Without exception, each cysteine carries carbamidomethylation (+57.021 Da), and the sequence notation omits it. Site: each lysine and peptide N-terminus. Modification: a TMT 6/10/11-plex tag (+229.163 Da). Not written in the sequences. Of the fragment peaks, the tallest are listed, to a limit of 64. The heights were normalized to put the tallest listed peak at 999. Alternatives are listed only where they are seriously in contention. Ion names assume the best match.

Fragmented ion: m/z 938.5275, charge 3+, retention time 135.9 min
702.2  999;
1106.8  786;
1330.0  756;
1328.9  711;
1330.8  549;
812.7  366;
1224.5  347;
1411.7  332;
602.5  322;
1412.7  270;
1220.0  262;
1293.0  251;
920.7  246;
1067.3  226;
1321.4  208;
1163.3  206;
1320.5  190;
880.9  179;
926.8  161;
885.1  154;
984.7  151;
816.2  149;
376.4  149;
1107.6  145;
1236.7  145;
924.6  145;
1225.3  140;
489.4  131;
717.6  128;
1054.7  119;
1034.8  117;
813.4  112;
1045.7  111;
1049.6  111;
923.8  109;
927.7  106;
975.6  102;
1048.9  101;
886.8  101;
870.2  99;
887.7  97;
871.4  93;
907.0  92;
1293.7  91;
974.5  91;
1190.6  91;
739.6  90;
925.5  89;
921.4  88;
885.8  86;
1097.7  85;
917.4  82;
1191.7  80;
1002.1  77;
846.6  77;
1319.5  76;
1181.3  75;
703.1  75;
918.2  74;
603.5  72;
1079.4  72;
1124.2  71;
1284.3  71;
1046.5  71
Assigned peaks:
376.4	y1
489.4	y2
602.5	y3
717.6	y4
846.6	y5
974.5	y6
1045.7	y7
702.2	y8(2+)
816.2	y10(2+)
880.9	y11(2+)
1002.1	y13(2+)
1067.3	y14(2+)
1224.5	y17(2+)
812.7	b5
1054.7	b7
1411.7	b10
885.1	b11(2+)
920.7	b12(2+)
984.7	b13(2+)
1106.8	b15(2+)
1163.3	b16(2+)
1220.0	b17(2+)
975.6	b13-H2O(2+)
1097.7	b15-H2O(2+)
603.5	y3 M+1
1046.5	y7 M+1
1412.7	b10 M+1
Leading candidate: HSNLMLEELDKAQEDILK
Confidence: 0.99
Monoisotopic mass: 2812.5613 Da | Error: -0.2 ppm | Share of listed intensity explained: 52% | Bonds covered: 13 of 17 | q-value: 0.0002 | Protein match: Band 4.1-like protein 2 (EPB41L2, O43491) | Residues: 626-643 | Precursor neutral mass: 2812.561 Da

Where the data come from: Taxon: Homo sapiens. Proteolysis was carried out with trypsin. MS/MS on Orbitrap Fusion Lumos, fragmentation by CID. Expect fragment mass errors of up to 0.5 m/z.